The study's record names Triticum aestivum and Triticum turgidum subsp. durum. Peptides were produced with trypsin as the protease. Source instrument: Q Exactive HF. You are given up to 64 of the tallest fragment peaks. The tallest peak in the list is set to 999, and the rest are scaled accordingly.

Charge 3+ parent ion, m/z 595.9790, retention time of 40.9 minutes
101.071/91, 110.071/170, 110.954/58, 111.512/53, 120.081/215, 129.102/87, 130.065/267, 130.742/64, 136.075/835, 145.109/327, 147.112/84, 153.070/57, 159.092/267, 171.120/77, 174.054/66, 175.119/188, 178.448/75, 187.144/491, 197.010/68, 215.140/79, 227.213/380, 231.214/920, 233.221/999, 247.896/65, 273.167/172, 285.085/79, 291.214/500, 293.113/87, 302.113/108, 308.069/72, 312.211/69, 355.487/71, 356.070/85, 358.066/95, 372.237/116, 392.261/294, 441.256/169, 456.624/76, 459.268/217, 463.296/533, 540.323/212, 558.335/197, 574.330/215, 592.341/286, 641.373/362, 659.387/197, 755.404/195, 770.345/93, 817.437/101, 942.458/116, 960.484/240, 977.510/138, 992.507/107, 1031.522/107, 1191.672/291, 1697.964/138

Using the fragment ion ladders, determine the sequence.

The neutral mass is 1784.915 Da for the 3+ precursor at m/z 595.9790.

Take water plus a proton (19.018) as the start and read the y series from the C-terminus:
y1 291.214: +272.196 = K(+144.10)
y2 392.261: +101.047 = T
y3 463.296: +71.035 = A
y4 592.341: +129.045 = E
y5 755.404: +163.063 = Y
Intact peptide (MH+) less the final y ion: 1030.52 = a stretch that the mass alone does not identify

Beginning at a proton (1.007), read the b ions from the N-terminus:
b1 273.167: +272.160 = Q with the terminal +144.10
b2 372.237: +99.070 = V
b3 459.268: +87.031 = S
b4 558.335: +99.067 = V
b5 659.387: +101.052 = T
b7 960.484: +301.097 = maybe D + W; order not shown
b8 1031.522: +71.038 = A

Reading, N- to C-terminus: (+144.10)-QVSVT<301.097>AYEATK(+144.10) (unresolved stretches are given as masses).

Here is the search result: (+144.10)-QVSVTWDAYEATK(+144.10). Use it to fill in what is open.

Gap 301.097 -> WD (301.106)
Its calculated mass is 1784.919 Da, and the precursor gives 1784.915.

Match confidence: confident
Assigned peaks:
Y immonium: 136.08
y3: 463.30
y1: 291.21
b5-H2O: 641.37
tag ion: 145.11
y2: 392.26
y4: 592.34
W immonium: 159.09
b7: 960.48
b3: 459.27
y4-H2O: 574.33
b4-H2O: 540.32
b4: 558.34
b5: 659.39
y5: 755.40
b1: 273.17
b3-H2O: 441.26
b2: 372.24
int(WD): 302.11
b8: 1031.52
Q immonium: 101.07
int(YE): 293.11